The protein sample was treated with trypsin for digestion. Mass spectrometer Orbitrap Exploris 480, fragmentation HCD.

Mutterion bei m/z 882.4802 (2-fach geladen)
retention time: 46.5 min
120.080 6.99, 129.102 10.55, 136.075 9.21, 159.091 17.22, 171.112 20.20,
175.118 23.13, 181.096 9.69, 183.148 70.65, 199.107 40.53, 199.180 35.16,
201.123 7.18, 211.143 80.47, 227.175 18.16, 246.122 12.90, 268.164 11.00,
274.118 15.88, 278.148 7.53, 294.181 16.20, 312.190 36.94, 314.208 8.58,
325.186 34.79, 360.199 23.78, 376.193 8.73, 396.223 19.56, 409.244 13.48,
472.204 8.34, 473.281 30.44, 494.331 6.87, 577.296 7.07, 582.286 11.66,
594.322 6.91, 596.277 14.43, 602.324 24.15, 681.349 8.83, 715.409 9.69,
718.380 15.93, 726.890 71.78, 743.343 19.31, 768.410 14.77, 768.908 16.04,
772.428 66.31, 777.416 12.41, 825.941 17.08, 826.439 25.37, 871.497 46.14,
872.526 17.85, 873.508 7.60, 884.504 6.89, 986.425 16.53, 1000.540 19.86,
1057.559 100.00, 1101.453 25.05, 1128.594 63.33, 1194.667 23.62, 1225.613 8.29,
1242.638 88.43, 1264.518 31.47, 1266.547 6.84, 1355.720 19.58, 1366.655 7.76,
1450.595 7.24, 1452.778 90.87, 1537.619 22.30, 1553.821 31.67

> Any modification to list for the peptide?
None to report.

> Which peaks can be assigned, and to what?
175.12 [y1 +R] | 360.20 [y3 +GQ] | 473.28 [y4 +I] | 602.32 [y5 +E] | 715.41 [y6 +I] | 772.43 [y7 +G] | 871.50 [y8 +V] | 1000.54 [y9 +E] | 1057.56 [y10 +G] | 1128.59 [y11 +A] | 1242.64 [y12 +N] | 1355.72 [y13 +L] | 1452.78 [y14 +P] | 726.89 [y14++] | 1553.82 [y15 +T] | 777.42 [y15++] | 825.94 [y16++ +P] | 211.14 [b2 +IP] | 312.19 [b3 +T] | 409.24 [b4 +P] | 1225.61 [y12-NH3] | 718.38 [y14-NH3++] | 768.41 [y15-H2O++] | 768.91 [y15-NH3++] | 294.18 [b3-H2O] | 183.15 [a2] | 171.11 [GI internal] | 181.10 [PT-H2O internal] | 199.11 [PT internal] | 325.19 [PLN internal] | 396.22 [PLNA internal] | 582.29 [PLNAGE internal] | 594.32 [PTPLNA internal] | 826.44 [y16++ M+1]

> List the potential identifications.
IPTPLNAGEVGIEIGQR, 0.99

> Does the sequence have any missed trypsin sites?
No, none.

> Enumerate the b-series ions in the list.
b2, b3 and b4.

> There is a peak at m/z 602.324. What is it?
Assignment for m/z 602.324: y5, i.e. the last 5 residues (EIGQR), charge 1+.